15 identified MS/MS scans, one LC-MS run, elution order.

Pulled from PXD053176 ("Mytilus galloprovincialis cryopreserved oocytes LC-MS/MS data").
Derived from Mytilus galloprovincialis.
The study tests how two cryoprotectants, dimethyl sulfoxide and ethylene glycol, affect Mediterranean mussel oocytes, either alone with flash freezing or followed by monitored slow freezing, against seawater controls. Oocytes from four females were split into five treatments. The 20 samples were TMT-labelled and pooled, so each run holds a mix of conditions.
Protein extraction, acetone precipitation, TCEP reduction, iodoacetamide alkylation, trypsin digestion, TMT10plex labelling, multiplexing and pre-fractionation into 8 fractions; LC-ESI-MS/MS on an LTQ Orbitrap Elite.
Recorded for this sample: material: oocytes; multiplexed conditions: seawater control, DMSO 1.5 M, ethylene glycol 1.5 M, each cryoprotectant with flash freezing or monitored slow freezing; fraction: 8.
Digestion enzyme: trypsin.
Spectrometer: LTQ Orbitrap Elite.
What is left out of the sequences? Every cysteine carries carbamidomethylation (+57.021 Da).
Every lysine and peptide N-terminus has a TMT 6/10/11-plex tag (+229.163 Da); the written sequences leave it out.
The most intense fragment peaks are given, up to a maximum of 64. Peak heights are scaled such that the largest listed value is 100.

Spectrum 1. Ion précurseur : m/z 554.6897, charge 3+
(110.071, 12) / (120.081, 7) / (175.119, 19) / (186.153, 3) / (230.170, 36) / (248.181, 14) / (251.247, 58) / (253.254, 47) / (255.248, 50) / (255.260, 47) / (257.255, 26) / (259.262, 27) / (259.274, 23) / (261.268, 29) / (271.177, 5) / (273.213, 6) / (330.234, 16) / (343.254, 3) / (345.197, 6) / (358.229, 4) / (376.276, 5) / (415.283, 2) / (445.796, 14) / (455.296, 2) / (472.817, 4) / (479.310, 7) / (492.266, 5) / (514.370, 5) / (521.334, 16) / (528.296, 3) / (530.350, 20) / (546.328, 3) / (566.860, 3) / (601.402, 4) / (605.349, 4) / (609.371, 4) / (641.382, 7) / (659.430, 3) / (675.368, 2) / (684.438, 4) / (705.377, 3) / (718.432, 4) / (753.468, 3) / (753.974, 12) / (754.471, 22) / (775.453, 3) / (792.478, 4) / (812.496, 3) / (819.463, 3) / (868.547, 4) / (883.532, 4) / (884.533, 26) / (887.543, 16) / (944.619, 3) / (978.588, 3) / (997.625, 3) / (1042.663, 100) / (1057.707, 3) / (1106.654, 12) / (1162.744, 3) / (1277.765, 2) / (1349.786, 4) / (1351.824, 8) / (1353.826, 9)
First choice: DFILGKPGK, probability 0.90
Modifications: only the fixed ones
Theoretical neutral mass: 1661.0485 Da
Precursor error: -0.7 ppm
Share of listed intensity explained: 13%
Measured neutral mass: 1661.047 Da
Interpreted peaks:
immonium F 120.081
cleaved tag 230.170
b1 345.197
y1 376.276
y2-H2O 415.283
y5++ 472.817
b2 492.266
y3 530.350
b6++ 566.860
b3 605.349
y8++ 659.430
b4 718.432
b5 775.453
y5 944.619
y6 1057.707

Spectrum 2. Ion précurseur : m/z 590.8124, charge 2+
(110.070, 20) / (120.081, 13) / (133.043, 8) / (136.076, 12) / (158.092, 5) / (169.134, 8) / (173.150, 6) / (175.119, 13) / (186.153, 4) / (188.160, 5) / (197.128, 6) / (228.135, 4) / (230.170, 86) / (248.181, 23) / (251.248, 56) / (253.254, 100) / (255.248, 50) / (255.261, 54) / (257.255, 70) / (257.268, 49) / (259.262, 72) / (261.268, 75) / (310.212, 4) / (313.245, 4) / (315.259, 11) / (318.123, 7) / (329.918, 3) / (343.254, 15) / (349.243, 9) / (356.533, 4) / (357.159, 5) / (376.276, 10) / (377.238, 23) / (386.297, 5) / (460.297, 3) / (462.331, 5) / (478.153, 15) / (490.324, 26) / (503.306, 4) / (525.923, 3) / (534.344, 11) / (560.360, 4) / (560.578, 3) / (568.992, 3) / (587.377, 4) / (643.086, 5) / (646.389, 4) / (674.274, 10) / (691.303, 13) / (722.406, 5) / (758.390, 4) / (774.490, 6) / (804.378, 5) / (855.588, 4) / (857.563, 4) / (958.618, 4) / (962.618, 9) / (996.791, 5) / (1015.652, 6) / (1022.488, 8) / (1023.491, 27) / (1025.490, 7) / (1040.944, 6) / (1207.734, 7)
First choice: FLPVCCR, probability 0.85
Modifications: only the fixed ones
Theoretical neutral mass: 1179.6096 Da
Precursor error: +0.6 ppm
Share of listed intensity explained: 23%
Measured neutral mass: 1179.610 Da
Interpreted peaks:
immonium F 120.081
immonium C(cam) 133.043
y1-NH3 158.092
y1 175.119
cleaved tag 230.170
y2-NH3 318.123
a1 349.243
b1 377.238
a2 462.331
y3-NH3 478.153
b2 490.324
b3 587.377
y5-NH3 674.274
y5 691.303
y6 804.378

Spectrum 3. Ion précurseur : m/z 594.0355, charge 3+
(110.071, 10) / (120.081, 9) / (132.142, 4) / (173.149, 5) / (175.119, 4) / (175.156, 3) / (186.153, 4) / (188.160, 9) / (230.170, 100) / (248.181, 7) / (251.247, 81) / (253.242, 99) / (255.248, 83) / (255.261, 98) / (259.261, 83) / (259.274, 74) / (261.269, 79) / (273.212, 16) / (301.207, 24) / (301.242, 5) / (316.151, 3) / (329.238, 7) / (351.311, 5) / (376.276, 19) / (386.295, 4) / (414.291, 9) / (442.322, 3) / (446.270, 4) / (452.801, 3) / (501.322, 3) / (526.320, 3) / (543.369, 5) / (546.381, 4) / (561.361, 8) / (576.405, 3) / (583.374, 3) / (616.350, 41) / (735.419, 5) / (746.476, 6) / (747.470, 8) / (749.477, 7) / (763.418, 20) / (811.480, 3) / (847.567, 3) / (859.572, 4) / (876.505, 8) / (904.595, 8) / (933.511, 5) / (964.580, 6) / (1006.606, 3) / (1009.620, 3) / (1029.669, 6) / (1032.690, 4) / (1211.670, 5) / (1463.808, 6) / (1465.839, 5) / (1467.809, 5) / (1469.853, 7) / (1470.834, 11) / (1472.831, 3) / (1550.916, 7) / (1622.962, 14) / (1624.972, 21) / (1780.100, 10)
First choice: ALSDFLGNKK, probability 0.99
Modifications: only the fixed ones
Theoretical neutral mass: 1779.0863 Da
Precursor error: -0.9 ppm
Share of listed intensity explained: 25%
Measured neutral mass: 1779.085 Da
Interpreted peaks:
immonium F 120.081
cleaved tag 230.170
a1 273.212
b1 301.207
y1 376.276
a2 386.295
b2 414.291
y4++ 452.801
b3 501.322
b4 616.350
a5 735.419
b5 763.418
y3 847.567
b6 876.505
y4 904.595
p 1780.100

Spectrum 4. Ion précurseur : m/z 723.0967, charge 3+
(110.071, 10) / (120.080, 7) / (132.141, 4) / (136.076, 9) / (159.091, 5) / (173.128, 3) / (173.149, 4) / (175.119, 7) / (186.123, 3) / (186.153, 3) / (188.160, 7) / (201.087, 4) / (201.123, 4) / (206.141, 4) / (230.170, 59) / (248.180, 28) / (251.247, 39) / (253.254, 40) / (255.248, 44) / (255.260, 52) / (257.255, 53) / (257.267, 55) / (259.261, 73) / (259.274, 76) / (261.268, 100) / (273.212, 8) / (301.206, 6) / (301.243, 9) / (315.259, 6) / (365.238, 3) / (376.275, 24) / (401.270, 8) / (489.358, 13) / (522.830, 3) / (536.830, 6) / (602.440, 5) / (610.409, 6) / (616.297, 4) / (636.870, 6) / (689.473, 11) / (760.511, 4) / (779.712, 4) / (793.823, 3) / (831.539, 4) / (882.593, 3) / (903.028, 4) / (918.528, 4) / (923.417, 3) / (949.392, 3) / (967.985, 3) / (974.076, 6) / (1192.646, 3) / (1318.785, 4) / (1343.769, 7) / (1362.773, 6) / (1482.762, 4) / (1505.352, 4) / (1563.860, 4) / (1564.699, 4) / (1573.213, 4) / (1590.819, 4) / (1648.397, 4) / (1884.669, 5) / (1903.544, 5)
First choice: AM(+15.99)KPAYAEAASLLK, probability 0.90
Modifications: oxidation on M2
Theoretical neutral mass: 2166.2691 Da
Precursor error: -0.4 ppm
Share of listed intensity explained: 17%
Measured neutral mass: 2166.268 Da
Interpreted peaks:
immonium Y 136.076
cleaved tag 230.170
a1 273.212
b1 301.206
y1 376.275
y2 489.358
y3 602.440
y4 689.473
y5 760.511
y6 831.539
b9-CH4SO 1343.769
y11 1362.773

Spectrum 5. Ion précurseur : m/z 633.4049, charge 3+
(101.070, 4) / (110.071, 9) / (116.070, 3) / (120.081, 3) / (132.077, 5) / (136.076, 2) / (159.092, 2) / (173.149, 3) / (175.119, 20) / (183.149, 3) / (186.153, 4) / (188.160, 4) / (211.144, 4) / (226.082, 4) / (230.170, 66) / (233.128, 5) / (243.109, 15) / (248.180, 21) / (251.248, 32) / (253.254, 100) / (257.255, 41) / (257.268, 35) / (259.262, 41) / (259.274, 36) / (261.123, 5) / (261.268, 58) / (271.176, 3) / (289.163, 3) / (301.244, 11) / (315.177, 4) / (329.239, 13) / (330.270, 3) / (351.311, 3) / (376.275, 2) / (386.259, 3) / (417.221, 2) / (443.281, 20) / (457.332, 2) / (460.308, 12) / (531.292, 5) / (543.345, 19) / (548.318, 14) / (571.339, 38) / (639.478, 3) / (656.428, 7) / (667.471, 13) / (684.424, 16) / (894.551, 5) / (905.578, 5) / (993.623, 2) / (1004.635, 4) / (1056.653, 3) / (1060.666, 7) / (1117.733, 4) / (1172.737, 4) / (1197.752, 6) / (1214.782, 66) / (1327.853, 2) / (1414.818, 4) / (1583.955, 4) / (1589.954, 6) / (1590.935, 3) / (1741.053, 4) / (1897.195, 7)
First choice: VNQIPLVKPYLR, probability 0.99
Modifications: only the fixed ones
Theoretical neutral mass: 1897.1919 Da
Precursor error: +0.5 ppm
Share of listed intensity explained: 40%
Measured neutral mass: 1897.193 Da
Interpreted peaks:
immonium Q 101.070
immonium Y 136.076
y1 175.119
cleaved tag 230.170
y2-NH3 271.176
a1 301.244
b1 329.239
b2 443.281
y4-NH3 531.292
a3 543.345
y4 548.318
b3 571.339
a4 656.428
int PLVK 667.471
b4 684.424
b6 894.551
y5 905.578
b7 993.623
y6 1004.635
y7 1117.733
y8-NH3 1197.752
y8 1214.782
y9 1327.853

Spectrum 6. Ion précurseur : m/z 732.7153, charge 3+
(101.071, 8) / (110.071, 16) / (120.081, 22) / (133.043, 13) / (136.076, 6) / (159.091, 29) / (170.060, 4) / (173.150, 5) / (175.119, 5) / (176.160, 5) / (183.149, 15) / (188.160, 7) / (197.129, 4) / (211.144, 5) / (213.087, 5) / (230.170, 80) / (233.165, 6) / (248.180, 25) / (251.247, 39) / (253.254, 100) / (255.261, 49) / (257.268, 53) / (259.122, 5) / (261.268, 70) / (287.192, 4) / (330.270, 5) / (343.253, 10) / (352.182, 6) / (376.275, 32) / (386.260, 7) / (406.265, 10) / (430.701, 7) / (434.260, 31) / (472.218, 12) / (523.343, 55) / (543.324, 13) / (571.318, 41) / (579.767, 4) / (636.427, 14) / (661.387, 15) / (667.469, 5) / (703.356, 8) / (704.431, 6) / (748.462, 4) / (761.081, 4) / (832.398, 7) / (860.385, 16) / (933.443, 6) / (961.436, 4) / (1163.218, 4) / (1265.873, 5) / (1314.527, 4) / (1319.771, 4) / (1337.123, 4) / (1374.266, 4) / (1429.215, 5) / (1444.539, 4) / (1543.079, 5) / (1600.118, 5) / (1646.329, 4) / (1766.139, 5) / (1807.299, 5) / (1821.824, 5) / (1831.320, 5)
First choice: GFHCETQSTWPIFK, probability 0.99
Modifications: only the fixed ones
Theoretical neutral mass: 2195.1239 Da
Precursor error: +0.1 ppm
Share of listed intensity explained: 44%
Measured neutral mass: 2195.124 Da
Interpreted peaks:
immonium Q 101.071
immonium H 110.071
immonium F 120.081
immonium C(cam) 133.043
immonium W 159.091
cleaved tag 230.170
b1 287.192
y1 376.275
a2 406.265
b5++ 430.701
b2 434.260
b6-H2O++ 472.218
y2 523.343
a3 543.324
b3 571.318
b8-H2O++ 579.767
y3 636.427
a5 832.398
b5 860.385
a6 933.443
b6 961.436

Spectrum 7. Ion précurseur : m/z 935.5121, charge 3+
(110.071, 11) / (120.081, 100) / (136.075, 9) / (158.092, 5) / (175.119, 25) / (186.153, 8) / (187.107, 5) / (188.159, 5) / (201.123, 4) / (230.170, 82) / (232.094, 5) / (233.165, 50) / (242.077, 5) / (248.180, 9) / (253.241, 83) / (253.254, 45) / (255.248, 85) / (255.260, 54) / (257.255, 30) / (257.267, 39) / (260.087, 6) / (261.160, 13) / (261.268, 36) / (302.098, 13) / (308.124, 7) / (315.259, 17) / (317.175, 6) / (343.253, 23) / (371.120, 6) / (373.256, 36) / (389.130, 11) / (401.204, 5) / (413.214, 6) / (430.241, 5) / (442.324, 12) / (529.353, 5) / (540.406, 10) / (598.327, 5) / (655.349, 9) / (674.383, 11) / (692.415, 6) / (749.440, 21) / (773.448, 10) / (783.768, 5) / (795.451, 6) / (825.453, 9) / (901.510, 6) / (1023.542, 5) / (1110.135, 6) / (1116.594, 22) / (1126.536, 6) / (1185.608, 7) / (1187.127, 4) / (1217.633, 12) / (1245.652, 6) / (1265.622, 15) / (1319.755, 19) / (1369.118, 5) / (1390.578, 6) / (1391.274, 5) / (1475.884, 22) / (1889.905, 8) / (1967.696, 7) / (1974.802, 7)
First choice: LVSYGIAGCDPKIM(+15.99)GIGPAPASR, probability 0.99
Modifications: oxidation on M14
Theoretical neutral mass: 2803.5130 Da
Precursor error: +0.5 ppm
Share of listed intensity explained: 25%
Measured neutral mass: 2803.514 Da
Interpreted peaks:
immonium Y 136.075
y1-NH3 158.092
y1 175.119
cleaved tag 230.170
a1 315.259
b1 343.253
y4-NH3 413.214
y4 430.241
b2 442.324
b3 529.353
y6 598.327
y7 655.349
b4 692.415
b5 749.440
y9 825.453
b10 1265.622
y13-CH4SO 1475.884

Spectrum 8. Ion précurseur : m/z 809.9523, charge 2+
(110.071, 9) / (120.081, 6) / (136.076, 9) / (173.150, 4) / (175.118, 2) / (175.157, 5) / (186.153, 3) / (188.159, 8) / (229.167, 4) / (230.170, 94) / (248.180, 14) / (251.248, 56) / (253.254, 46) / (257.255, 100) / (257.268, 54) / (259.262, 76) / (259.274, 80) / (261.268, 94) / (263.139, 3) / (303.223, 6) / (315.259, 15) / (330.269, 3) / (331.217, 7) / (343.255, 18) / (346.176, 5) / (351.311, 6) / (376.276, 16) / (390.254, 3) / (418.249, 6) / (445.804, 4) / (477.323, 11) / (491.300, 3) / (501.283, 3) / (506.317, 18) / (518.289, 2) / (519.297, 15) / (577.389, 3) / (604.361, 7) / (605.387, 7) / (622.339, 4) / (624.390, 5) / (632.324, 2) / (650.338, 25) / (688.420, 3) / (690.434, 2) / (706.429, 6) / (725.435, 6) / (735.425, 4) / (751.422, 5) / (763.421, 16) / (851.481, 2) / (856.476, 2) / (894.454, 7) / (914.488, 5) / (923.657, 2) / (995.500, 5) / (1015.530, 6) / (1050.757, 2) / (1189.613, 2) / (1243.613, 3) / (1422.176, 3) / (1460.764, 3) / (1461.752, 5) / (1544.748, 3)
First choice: TSTMLMTFTK, probability 0.99
Modifications: only the fixed ones
Theoretical neutral mass: 1617.8876 Da
Precursor error: +1.5 ppm
Share of listed intensity explained: 26%
Measured neutral mass: 1617.890 Da
Interpreted peaks:
immonium F 120.081
cleaved tag 230.170
a1 303.223
b1 331.217
y1 376.276
a2 390.254
b2 418.249
y2 477.323
a3 491.300
b3-H2O 501.283
b3 519.297
a4 622.339
y3 624.390
b4-H2O 632.324
b4 650.338
y4 725.435
a5 735.425
b5 763.421
y5 856.476
b6 894.454
b7 995.500
b9 1243.613

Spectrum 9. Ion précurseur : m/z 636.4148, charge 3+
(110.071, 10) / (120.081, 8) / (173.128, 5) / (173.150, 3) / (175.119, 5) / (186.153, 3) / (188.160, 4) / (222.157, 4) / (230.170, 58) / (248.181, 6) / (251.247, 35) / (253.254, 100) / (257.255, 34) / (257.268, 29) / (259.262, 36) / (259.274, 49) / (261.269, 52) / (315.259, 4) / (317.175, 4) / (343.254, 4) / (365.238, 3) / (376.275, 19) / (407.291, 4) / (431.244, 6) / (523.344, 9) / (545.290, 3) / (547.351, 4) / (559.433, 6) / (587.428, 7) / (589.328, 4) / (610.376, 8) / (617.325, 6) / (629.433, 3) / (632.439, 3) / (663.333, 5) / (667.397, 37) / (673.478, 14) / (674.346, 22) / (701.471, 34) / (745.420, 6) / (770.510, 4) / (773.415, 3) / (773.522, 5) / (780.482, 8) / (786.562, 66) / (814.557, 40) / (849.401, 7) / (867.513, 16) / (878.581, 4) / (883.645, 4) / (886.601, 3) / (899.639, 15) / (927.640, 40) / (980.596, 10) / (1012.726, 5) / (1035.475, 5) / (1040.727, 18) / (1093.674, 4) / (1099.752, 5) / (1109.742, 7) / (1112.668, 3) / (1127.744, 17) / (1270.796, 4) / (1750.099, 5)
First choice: KNILLSIGSFK, probability 0.99
Modifications: only the fixed ones
Theoretical neutral mass: 1906.2224 Da
Precursor error: +0.1 ppm
Share of listed intensity explained: 45%
Measured neutral mass: 1906.223 Da
Interpreted peaks:
immonium F 120.081
cleaved tag 230.170
y1 376.275
y2 523.344
a1 559.433
b1 587.428
y3 610.376
y4 667.397
a2 673.478
b2 701.471
y5 780.482
a3 786.562
b3 814.557
y6 867.513
a4 899.639
b4 927.640
y7 980.596
a5 1012.726
b5 1040.727
y8 1093.674
b6-H2O 1109.742
Probable second peptide in the scan: NSWGVPWGEHGFFR (3+), giving y1 175.119, b2 431.244, b3 617.325, y5 663.333, b4 674.346, b5 773.415, y7 849.401, y8 1035.475

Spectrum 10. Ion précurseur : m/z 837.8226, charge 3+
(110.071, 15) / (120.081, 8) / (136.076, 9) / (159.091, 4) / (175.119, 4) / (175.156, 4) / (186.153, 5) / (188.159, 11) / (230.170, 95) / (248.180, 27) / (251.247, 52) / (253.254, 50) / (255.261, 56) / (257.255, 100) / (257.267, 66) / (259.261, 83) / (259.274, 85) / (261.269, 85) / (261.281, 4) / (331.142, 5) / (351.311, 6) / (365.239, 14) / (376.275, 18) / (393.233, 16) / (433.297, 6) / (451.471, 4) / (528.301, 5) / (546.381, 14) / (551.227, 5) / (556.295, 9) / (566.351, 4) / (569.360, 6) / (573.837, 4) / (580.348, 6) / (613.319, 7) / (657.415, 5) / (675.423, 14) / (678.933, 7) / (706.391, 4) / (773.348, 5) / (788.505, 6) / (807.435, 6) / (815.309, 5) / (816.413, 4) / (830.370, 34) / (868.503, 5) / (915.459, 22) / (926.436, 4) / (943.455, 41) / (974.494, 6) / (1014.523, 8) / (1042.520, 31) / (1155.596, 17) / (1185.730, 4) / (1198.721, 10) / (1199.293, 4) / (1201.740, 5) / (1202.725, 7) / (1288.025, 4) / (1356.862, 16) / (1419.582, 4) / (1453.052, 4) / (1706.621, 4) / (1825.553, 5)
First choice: YYGCGLVIPNKLEGIK, probability 0.99
Modifications: only the fixed ones
Theoretical neutral mass: 2510.4539 Da
Precursor error: -3.2 ppm
Share of listed intensity explained: 35%
Measured neutral mass: 2510.446 Da
Interpreted peaks:
immonium Y 136.076
cleaved tag 230.170
int CGL 331.142
a1 365.239
y1 376.275
b1 393.233
a2 528.301
y3 546.381
b2 556.295
int PNK 569.360
b3 613.319
y4-H2O 657.415
y4 675.423
y8++ 678.933
b4 773.348
y5 788.505
b5 830.370
int PNKLEG 868.503
a6 915.459
b6 943.455
a7 1014.523
b7 1042.520
b8 1155.596
y8 1356.862

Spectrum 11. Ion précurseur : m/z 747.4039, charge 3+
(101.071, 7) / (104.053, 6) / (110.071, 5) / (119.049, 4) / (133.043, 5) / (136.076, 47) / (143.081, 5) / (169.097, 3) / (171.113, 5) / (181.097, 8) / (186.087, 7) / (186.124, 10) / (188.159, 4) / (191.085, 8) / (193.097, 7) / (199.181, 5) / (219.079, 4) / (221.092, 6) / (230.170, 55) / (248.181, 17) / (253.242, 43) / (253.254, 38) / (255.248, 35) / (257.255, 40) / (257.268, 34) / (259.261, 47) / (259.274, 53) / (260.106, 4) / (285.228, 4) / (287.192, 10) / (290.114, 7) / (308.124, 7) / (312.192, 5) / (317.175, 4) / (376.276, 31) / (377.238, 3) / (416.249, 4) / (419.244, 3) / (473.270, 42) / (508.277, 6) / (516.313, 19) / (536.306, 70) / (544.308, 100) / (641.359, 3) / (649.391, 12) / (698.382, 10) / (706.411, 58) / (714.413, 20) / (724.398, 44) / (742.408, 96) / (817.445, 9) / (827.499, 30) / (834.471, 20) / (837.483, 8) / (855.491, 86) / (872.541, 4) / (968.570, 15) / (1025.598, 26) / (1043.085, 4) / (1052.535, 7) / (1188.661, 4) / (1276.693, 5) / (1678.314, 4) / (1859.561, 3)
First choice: GWAPTLIGYSMQGICK, probability 0.99
Modifications: only the fixed ones
Theoretical neutral mass: 2239.1899 Da
Precursor error: -0.0 ppm
Share of listed intensity explained: 69%
Measured neutral mass: 2239.190 Da
Interpreted peaks:
immonium Q 101.071
immonium M 104.053
immonium C(cam) 133.043
immonium Y 136.076
int AP 169.097
int IG 171.113
int QG 186.087
int SM-CO 191.085
int GY-CO 193.097
int SM 219.079
int GY 221.092
cleaved tag 230.170
int MQ 260.106
b1 287.192
int GYS-H2O 290.114
int GYS 308.124
int PTL 312.192
y1 376.276
b2 473.270
a3 516.313
y2 536.306
b3 544.308
b4 641.359
y3 649.391
y4 706.411
a5 714.413
b5-H2O 724.398
b5 742.408
y5-NH3 817.445
a6 827.499
y5 834.471
b6-H2O 837.483
b6 855.491
b7 968.570
b8 1025.598
y7 1052.535
b9 1188.661

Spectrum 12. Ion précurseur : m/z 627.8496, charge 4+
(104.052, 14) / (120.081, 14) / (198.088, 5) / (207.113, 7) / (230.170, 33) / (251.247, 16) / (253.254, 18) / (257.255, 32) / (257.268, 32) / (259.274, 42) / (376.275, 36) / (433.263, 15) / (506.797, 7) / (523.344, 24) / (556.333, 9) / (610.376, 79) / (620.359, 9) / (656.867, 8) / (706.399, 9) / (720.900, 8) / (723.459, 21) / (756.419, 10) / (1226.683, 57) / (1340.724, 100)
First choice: YKDFVDNVASGMLSFK, probability 0.99
Modifications: only the fixed ones
Theoretical neutral mass: 2507.3703 Da
Precursor error: -0.4 ppm
Share of listed intensity explained: 69%
Measured neutral mass: 2507.369 Da
Interpreted peaks:
immonium M 104.052
immonium F 120.081
cleaved tag 230.170
y1 376.275
b3++ 433.263
b4++ 506.797
y2 523.344
b5++ 556.333
y3 610.376
int KDF 620.359
y4 723.459
b6 1226.683
b7 1340.724

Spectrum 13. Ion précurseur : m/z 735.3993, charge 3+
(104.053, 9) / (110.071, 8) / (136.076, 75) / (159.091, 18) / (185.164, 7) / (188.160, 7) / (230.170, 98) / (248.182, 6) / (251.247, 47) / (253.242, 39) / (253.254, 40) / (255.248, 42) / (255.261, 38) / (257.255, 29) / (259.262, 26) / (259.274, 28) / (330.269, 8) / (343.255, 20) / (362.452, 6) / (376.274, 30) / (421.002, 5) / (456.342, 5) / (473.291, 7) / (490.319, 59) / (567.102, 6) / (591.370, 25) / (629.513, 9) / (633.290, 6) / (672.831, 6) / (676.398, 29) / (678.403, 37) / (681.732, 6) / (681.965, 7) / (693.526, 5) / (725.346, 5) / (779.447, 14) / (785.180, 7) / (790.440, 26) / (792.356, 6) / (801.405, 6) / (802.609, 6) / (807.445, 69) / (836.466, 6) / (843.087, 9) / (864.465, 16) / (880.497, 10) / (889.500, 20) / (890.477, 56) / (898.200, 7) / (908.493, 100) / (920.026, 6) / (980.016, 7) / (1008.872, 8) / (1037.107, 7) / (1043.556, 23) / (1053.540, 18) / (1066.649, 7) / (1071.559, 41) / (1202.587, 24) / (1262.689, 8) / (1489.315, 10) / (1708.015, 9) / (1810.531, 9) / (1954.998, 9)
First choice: LFTSETYMLVNWNK, probability 0.99
Modifications: only the fixed ones
Theoretical neutral mass: 2203.1753 Da
Precursor error: +0.3 ppm
Share of listed intensity explained: 60%
Measured neutral mass: 2203.176 Da
Interpreted peaks:
immonium M 104.053
immonium Y 136.076
immonium W 159.091
cleaved tag 230.170
b1 343.255
y1 376.274
y2-NH3 473.291
b2 490.319
b3 591.370
y3 676.398
b4 678.403
a5 779.447
y4 790.440
b5 807.445
a6 880.497
y5 889.500
b6-H2O 890.477
b6 908.493
a7 1043.556
b7-H2O 1053.540
b7 1071.559
b8 1202.587

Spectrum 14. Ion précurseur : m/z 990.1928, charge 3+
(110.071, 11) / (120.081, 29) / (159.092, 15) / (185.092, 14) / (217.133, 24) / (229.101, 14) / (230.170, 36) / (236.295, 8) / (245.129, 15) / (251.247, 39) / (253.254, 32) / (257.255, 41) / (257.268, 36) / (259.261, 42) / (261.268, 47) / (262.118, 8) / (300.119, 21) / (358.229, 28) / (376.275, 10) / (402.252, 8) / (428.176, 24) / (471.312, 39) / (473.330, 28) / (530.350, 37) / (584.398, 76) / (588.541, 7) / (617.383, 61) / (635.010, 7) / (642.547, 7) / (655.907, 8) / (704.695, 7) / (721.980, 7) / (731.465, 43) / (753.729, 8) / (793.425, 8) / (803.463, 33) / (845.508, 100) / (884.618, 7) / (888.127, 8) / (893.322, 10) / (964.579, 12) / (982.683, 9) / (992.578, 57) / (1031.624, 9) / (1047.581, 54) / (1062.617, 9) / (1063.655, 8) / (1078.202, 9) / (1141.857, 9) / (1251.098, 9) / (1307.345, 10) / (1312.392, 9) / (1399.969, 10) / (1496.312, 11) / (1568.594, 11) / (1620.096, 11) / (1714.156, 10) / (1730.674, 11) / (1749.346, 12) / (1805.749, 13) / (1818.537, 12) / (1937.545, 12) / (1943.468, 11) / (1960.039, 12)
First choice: QLLFNFPSDQVTSSGAPFWSGPK, probability 0.99
Modifications: only the fixed ones
Theoretical neutral mass: 2967.5536 Da
Precursor error: +1.0 ppm
Share of listed intensity explained: 57%
Measured neutral mass: 2967.557 Da
Interpreted peaks:
immonium F 120.081
immonium W 159.092
int PS 185.092
int FP-CO 217.133
cleaved tag 230.170
int FP 245.129
int FN 262.118
int PSD 300.119
b1 358.229
y1 376.275
int PSDQ 428.176
b2 471.312
y2 473.330
y3 530.350
b3 584.398
y4 617.383
b4 731.465
y5 803.463
b5 845.508
a6 964.579
b6 992.578
y7 1047.581

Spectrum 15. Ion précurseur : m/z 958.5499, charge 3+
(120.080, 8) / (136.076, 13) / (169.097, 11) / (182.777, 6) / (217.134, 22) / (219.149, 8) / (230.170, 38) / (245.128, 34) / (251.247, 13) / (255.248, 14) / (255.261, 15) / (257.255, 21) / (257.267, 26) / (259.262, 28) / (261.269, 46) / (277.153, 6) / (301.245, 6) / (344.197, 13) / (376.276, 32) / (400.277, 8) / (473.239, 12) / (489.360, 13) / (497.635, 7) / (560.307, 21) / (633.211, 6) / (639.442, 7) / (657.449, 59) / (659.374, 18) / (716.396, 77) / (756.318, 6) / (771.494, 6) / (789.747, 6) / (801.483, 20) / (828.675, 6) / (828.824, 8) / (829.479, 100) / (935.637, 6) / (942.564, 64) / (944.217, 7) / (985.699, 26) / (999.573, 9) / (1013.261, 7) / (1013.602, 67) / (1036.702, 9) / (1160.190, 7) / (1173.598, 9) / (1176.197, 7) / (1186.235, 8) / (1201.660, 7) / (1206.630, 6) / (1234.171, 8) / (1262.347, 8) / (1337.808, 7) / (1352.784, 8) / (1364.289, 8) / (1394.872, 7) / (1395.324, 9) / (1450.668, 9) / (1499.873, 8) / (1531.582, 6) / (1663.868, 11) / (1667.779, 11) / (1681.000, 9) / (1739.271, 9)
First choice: VACVGIIAPFVELYLNNNPALK, probability 0.99
Modifications: only the fixed ones
Theoretical neutral mass: 2872.6291 Da
Precursor error: -0.4 ppm
Share of listed intensity explained: 61%
Measured neutral mass: 2872.628 Da
Interpreted peaks:
immonium F 120.080
immonium Y 136.076
int AP 169.097
int PF-CO 217.134
cleaved tag 230.170
int PF 245.128
int LY 277.153
a1 301.245
int PFV 344.197
y1 376.276
b2 400.277
int PFVE 473.239
y2 489.360
b3 560.307
y4-H2O 639.442
y4 657.449
b4 659.374
b5 716.396
y5 771.494
a6 801.483
b6 829.479
b7 942.564
y7 999.573
b8 1013.602